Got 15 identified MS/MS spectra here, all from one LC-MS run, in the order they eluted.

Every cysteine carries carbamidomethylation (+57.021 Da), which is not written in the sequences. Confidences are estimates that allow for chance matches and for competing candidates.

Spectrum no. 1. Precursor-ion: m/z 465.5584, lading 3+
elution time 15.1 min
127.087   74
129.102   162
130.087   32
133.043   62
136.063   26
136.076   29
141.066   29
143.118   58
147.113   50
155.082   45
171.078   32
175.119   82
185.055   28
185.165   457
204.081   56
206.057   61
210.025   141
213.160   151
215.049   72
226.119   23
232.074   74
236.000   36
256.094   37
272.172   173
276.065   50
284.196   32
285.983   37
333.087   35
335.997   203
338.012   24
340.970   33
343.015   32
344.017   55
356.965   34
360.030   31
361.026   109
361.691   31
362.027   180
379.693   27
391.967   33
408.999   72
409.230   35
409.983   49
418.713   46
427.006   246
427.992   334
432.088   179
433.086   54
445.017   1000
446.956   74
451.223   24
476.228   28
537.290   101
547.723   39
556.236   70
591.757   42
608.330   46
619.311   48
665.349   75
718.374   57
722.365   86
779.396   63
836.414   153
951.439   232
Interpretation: IVACDGGGGAAGHPR (0.99)
Modifications: only the fixed ones | Theoretical neutral mass: 1393.6521 Da | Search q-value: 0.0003
Annotation:
- 133.043: Imm-C(cam)
- 175.119: y(1)
- 185.165: a(2)
- 213.160: b(2)
- 272.172: y(2)
- 284.196: b(3)
- 333.087: int. CDG
- 361.691: y(8)^2+
- 409.230: y(3)
- 418.713: y(10)^2+
- 476.228: y(11)^2+
- 537.290: y(5)
- 547.723: y(12)-17^2+
- 556.236: y(12)^2+
- 591.757: y(13)^2+
- 608.330: y(6)
- 665.349: y(7)
- 722.365: y(8)
- 779.396: y(9)
- 836.414: y(10)
- 951.439: y(11)

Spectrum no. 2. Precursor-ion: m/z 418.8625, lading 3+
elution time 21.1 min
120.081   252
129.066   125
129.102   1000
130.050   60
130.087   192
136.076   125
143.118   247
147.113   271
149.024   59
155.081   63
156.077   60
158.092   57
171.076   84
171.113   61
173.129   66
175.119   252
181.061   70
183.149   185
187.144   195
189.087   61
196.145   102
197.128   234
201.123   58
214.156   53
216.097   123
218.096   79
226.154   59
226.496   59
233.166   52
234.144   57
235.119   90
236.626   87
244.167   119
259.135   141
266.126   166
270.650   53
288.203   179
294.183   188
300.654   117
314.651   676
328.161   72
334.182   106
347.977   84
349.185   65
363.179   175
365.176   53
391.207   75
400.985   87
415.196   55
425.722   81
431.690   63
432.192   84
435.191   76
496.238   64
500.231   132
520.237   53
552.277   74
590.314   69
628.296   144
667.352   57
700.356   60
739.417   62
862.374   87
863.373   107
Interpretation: QINEDDHDLR (0.90)
Modifications: none | Theoretical neutral mass: 1253.5636 Da | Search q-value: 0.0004
Annotation:
- 158.092: y(1)-17
- 175.119: y(1)
- 214.156: a(2)
- 270.650: y(4)^2+
- 288.203: y(2)
- 328.161: y(5)^2+

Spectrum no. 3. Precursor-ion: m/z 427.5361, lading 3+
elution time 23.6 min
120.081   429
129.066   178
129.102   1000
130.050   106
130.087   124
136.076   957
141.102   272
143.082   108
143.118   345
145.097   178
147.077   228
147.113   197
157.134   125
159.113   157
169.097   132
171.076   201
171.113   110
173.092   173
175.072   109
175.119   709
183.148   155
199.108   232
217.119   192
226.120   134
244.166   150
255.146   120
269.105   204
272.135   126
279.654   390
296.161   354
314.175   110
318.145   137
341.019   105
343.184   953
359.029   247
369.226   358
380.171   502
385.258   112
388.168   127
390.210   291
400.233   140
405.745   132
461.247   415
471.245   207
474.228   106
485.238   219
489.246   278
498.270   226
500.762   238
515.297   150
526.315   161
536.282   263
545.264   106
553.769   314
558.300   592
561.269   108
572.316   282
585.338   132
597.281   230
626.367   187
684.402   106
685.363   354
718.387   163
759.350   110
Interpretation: SSETDRDAMLR (0.90)
Modifications: none | Theoretical neutral mass: 1279.5827 Da | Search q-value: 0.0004
Annotation:
- 147.077: a(2)
- 175.072: b(2)
- 175.119: y(1)
- 489.246: y(8)^2+
- 553.769: y(9)^2+
- 597.281: y(10)^2+

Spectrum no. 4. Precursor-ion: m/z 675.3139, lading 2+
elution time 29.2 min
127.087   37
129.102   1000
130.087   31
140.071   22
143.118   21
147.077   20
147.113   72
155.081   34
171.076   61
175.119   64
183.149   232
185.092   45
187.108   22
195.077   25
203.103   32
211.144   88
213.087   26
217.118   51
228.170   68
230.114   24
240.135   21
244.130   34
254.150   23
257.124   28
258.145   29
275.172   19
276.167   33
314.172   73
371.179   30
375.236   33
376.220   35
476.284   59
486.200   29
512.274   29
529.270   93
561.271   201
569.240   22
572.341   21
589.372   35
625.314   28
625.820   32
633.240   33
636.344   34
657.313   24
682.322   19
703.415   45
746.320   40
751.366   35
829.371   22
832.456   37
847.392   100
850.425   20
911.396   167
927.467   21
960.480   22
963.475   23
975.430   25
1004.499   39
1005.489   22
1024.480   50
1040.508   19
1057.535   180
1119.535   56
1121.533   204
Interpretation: ETDGDENLTVTR (0.90)
Modifications: none | Theoretical neutral mass: 1348.6107 Da | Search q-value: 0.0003
Annotation:
- 175.119: y(1)
- 203.103: a(2)
- 213.087: b(2)-18
- 276.167: y(2)
- 375.236: y(3)
- 476.284: y(4)
- 572.341: y(5)-17
- 589.372: y(5)
- 703.415: y(6)
- 832.456: y(7)
- 1004.499: y(9)
- 1119.535: y(10)

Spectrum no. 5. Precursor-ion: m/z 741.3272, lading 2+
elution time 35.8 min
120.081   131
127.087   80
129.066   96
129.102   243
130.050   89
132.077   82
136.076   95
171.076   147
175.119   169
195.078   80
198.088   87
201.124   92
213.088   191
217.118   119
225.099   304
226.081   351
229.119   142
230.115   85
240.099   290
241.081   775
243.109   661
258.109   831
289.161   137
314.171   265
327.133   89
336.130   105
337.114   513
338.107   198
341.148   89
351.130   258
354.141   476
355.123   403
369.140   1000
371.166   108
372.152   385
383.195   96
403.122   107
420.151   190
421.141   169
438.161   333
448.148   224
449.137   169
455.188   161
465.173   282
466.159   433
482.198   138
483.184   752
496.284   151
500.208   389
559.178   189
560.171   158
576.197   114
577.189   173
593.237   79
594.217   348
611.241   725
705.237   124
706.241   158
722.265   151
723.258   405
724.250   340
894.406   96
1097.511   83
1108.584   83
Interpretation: IDETEEM[Oxidation]LTDNR (0.90)
Modifications: oxidation on M7 | Theoretical neutral mass: 1480.6352 Da | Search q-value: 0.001
Annotation:
- 175.119: y(1)
- 201.124: a(2)
- 229.119: b(2)
- 289.161: y(2)
- 894.406: y(7)

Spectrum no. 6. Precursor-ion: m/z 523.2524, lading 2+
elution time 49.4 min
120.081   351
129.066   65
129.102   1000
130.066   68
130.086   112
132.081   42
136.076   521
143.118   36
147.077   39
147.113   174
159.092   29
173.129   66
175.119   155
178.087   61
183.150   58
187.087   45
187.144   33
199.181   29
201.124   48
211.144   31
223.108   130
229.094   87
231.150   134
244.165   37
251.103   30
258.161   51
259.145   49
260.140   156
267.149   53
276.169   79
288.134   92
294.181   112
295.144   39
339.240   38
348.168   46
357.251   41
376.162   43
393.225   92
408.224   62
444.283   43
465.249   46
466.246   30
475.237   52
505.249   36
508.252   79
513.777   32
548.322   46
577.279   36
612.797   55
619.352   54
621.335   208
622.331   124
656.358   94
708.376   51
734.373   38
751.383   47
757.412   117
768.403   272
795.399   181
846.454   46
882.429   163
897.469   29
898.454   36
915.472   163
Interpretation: YSSSLDAFR (0.99)
Modifications: none | Theoretical neutral mass: 1044.4876 Da | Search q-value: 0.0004
Annotation:
- 120.081: Imm-F
- 136.076: Imm-Y
- 175.119: y(1)
- 223.108: a(2)
- 251.103: b(2)
- 393.225: y(3)
- 508.252: y(4)
- 621.335: y(5)
- 795.399: y(7)
- 882.429: y(8)
Likely interfering peptide: KFFVGGNFK, 2+, precursor 522.29. Ions: y(1) 147.113, b(2) 276.169, y(2) 294.181, y(3) 408.224, y(4) 465.249, y(7) 768.403, y(8) 915.472

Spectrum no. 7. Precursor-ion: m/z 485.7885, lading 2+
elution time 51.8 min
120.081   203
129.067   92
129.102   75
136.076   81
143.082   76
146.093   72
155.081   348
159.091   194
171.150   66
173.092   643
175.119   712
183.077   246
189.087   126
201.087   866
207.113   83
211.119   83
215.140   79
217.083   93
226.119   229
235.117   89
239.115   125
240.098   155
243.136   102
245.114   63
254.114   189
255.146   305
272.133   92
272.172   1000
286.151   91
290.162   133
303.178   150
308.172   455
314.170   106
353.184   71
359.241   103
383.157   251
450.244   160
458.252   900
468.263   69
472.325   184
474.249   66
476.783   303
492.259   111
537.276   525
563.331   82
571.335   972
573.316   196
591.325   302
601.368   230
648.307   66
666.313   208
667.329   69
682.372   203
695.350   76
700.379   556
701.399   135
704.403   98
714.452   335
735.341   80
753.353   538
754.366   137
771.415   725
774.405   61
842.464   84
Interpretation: QQLELLAR (0.90)
Modifications: none | Theoretical neutral mass: 969.5607 Da | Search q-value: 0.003
Annotation:
- 175.119: y(1)
- 239.115: b(2)-18
- 240.098: b(2)-17
- 353.184: b(3)-17
- 359.241: y(3)
- 472.325: y(4)
- 476.783: prec-18^2+
- 601.368: y(5)
- 714.452: y(6)
Likely interfering peptide: EAAELWPR, 2+, precursor 486.25. Ions: b(2) 201.087, y(2) 272.172, y(3) 458.252, y(4) 571.335, y(5) 700.379, y(6) 771.415

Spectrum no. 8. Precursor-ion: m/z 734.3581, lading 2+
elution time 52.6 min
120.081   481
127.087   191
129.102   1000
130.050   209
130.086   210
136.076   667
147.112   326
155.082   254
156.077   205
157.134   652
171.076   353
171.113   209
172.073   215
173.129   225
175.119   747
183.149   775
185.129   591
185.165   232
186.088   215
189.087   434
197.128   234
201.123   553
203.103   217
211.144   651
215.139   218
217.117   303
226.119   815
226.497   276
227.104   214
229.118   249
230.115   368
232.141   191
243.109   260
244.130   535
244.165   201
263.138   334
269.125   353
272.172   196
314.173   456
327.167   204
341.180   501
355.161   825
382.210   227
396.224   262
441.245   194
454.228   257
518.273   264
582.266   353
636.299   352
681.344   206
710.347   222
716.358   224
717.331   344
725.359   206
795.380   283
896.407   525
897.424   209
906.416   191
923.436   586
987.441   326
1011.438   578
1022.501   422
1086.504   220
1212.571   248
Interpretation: GNPLVQNYPYM[Oxidation]R (0.90)
Modifications: oxidation on M11 | Theoretical neutral mass: 1466.6976 Da | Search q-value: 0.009
Annotation:
- 136.076: Imm-Y
- 172.073: b(2)
- 175.119: y(1)
- 269.125: b(3)
- 382.210: b(4)
- 518.273: y(4)-64
- 582.266: y(4)
- 725.359: prec-18^2+
- 795.380: y(6)-64
- 923.436: y(7)-64
- 987.441: y(7)
- 1022.501: y(8)-64
- 1086.504: y(8)

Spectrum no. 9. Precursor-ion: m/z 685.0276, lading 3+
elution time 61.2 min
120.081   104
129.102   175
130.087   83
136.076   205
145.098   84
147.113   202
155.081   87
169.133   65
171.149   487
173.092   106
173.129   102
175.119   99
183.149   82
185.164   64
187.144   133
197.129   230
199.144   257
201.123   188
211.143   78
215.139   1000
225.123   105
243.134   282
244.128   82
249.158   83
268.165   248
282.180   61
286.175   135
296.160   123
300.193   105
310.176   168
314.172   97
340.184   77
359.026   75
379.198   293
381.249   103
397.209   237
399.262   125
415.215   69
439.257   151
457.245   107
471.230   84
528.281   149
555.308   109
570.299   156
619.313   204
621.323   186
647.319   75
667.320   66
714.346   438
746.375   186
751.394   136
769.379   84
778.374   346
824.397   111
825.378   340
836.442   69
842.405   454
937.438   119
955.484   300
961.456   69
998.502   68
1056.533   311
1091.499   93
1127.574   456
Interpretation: VVSLVPTSAHTGEGVPDM[Oxidation]LK (0.90)
Modifications: oxidation on M18 | Theoretical neutral mass: 2052.0561 Da | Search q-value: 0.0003
Annotation:
- 129.102: y(1)-18
- 130.087: y(1)-17
- 147.113: y(1)
- 171.149: a(2)
- 199.144: b(2)
- 268.165: b(3)-18
- 282.180: int. VSL-18
- 286.175: b(3)
- 300.193: int. VSL
- 379.198: y(7)-18^2+
- 381.249: b(4)-18
- 399.262: b(4)
- 619.313: y(5)
- 746.375: y(15)-64^2+
- 769.379: y(15)-18^2+
- 778.374: y(15)^2+
- 961.456: y(9)

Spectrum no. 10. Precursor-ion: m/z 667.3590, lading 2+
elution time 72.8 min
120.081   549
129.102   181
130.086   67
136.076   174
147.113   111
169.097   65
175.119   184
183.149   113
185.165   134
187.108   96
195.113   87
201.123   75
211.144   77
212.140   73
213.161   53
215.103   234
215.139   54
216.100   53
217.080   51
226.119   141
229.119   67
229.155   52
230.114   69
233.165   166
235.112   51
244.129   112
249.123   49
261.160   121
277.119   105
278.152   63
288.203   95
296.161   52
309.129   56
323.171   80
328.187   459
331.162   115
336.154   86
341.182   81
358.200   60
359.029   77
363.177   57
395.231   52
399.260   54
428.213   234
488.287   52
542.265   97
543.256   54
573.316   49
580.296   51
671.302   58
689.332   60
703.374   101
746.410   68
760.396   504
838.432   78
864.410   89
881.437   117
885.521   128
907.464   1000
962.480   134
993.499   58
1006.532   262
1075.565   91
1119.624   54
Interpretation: VDLVFGSQAELR (0.99)
Modifications: none | Theoretical neutral mass: 1332.7038 Da | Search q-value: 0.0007
Annotation:
- 120.081: Imm-F
- 175.119: y(1)
- 185.165: int. LV-28
- 187.108: a(2)
- 201.123: int. DL-28
- 213.161: int. LV
- 215.103: b(2)
- 216.100: int. SQ
- 229.119: int. DL
- 288.203: y(2)
- 328.187: b(3)
- 488.287: y(4)
- 703.374: y(6)
- 760.396: y(7)
- 907.464: y(8)
- 1006.532: y(9)
- 1119.624: y(10)

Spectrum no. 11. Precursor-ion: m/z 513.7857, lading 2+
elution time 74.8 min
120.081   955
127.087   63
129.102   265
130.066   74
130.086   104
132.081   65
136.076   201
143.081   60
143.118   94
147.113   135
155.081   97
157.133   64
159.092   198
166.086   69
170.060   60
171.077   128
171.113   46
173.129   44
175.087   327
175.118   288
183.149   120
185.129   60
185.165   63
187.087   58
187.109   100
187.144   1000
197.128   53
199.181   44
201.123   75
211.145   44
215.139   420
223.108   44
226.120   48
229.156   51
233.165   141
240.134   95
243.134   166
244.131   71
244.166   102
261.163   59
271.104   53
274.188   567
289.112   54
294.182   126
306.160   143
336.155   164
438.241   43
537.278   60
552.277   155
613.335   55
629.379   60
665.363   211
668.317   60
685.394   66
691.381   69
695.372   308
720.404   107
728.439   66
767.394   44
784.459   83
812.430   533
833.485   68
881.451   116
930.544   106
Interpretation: TLFLYDVR (0.98)
Modifications: none | Theoretical neutral mass: 1025.5546 Da | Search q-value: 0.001
Annotation:
- 120.081: Imm-F
- 136.076: Imm-Y
- 175.118: y(1)
- 187.144: a(2)
- 197.128: b(2)-18
- 215.139: b(2)
- 274.188: y(2)
- 552.277: y(4)
- 665.363: y(5)
- 812.430: y(6)

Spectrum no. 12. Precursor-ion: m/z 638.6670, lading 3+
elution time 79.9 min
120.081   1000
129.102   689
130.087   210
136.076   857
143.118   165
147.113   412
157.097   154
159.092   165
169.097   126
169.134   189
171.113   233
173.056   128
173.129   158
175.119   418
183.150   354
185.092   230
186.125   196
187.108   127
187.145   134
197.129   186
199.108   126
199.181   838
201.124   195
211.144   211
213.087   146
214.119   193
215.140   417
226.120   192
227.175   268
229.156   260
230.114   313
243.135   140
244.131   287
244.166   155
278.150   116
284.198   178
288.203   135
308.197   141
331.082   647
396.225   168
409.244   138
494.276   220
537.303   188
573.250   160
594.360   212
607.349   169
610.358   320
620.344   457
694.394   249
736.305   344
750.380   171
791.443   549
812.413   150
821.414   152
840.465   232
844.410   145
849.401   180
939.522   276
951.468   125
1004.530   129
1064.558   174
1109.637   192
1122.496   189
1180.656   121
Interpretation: LLGMGDM[Oxidation]AGLVEHVQSLK (0.85)
Modifications: oxidation on M7 | Theoretical neutral mass: 1912.9751 Da | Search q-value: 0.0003
Annotation:
- 129.102: y(1)-18
- 130.087: y(1)-17
- 147.113: y(1)
- 199.181: a(2)
- 227.175: b(2)
- 284.198: b(3)
- 694.394: y(6)-17
- 750.380: y(14)^2+
- 812.413: y(16)-64^2+
- 840.465: y(7)
- 844.410: y(16)^2+
- 939.522: y(8)
- 1109.637: y(10)
- 1180.656: y(11)

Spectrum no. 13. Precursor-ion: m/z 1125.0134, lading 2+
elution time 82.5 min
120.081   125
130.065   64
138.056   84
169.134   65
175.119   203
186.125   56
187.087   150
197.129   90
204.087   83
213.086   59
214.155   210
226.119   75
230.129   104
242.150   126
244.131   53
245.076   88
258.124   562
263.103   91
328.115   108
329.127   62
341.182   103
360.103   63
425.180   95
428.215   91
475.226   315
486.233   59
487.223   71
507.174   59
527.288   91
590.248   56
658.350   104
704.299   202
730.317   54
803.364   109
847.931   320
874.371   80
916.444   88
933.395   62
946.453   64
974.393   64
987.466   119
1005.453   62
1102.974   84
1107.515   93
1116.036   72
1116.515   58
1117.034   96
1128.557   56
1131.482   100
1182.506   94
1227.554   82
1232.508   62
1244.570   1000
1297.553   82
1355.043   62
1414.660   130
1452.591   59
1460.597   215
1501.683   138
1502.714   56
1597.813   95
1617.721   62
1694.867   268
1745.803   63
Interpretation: QIFDEDSGLPCALVNDGAGDR (0.99)
Modifications: only the fixed ones | Theoretical neutral mass: 2248.0066 Da | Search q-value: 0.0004
Annotation:
- 120.081: Imm-F
- 175.119: y(1)
- 214.155: a(2)
- 242.150: b(2)
- 245.076: int. DE
- 263.103: int. FD
- 329.127: int. PCA
- 360.103: int. DED
- 475.226: y(5)
- 486.233: b(4)-18
- 487.223: b(4)-17
- 507.174: int. FDED
- 590.248: y(6)
- 704.299: y(7)
- 730.317: b(6)-18
- 803.364: y(8)
- 874.371: b(8)-18
- 916.444: y(9)
- 987.466: y(10)
- 1005.453: b(9)
- 1116.515: prec-17^2+
- 1227.554: y(12)-17
- 1244.570: y(12)
- 1414.660: y(14)
- 1501.683: y(15)
- 1745.803: y(17)

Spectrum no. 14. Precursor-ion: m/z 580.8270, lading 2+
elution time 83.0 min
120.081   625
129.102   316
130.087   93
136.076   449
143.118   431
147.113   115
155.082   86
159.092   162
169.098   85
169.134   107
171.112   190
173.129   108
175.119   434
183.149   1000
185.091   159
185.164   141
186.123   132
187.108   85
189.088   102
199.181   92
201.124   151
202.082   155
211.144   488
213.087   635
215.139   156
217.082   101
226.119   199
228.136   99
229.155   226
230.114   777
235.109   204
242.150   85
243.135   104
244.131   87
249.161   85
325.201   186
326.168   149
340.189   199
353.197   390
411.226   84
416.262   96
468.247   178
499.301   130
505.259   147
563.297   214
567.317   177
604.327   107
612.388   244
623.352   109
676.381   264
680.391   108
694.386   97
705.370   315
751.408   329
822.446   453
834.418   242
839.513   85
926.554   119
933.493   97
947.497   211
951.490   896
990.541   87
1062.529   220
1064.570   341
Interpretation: GLSNIIM[Oxidation]QLR (0.90)
Modifications: oxidation on M7 | Theoretical neutral mass: 1159.6383 Da | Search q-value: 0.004
Annotation:
- 143.118: a(2)
- 171.112: b(2)
- 175.119: y(1)
- 416.262: y(3)
- 468.247: b(5)-17
- 499.301: y(4)-64
- 563.297: y(4)
- 676.381: y(5)
- 839.513: y(7)-64
- 990.541: y(8)

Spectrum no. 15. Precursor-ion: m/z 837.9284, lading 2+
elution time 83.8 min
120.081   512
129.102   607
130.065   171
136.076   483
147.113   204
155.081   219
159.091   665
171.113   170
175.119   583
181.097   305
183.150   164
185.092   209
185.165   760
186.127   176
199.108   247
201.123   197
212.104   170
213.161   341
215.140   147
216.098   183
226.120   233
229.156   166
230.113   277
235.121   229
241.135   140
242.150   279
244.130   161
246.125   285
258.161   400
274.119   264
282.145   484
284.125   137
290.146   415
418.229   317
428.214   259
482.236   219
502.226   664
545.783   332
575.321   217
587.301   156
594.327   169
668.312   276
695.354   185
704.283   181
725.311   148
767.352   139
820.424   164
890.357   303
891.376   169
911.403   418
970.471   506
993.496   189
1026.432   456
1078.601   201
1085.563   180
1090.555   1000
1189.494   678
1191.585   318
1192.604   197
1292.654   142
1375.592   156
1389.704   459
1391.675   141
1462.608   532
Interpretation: WVPTTPGVFDTAIDR (0.99)
Modifications: none | Theoretical neutral mass: 1673.8413 Da | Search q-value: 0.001
Annotation:
- 120.081: Imm-F
- 159.091: Imm-W
- 175.119: y(1)
- 258.161: a(2)
- 290.146: y(2)
- 545.783: y(10)^2+
- 575.321: y(5)
- 587.301: y(11)-18^2+
- 695.354: y(13)^2+
- 820.424: b(8)-18
- 993.496: y(9)
- 1090.555: y(10)
- 1191.585: y(11)
- 1292.654: y(12)
- 1389.704: y(13)

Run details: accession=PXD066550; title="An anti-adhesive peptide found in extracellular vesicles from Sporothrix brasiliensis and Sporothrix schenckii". The sample analysed here came from Sporothrix sp. Extracellular vesicles were isolated from two sporotrichosis agents, Sporothrix brasiliensis and Sporothrix schenckii, grown on solid medium, and their protein cargo was characterised by label-free proteomics to find shared and species-specific components. Three biological replicates per species were run, mostly in technical duplicate. EVs lyophilized, bead-lysed in 8 M urea, reduced (DTT), alkylated (iodoacetamide), trypsin-digested, stage-tip desalted; nanoLC C18 90-min gradient on Orbitrap Exploris 480, DDA with HCD. Enzyme used for proteolysis: trypsin. The fragmentation method was HCD, and the measurements were made on Orbitrap Exploris 480.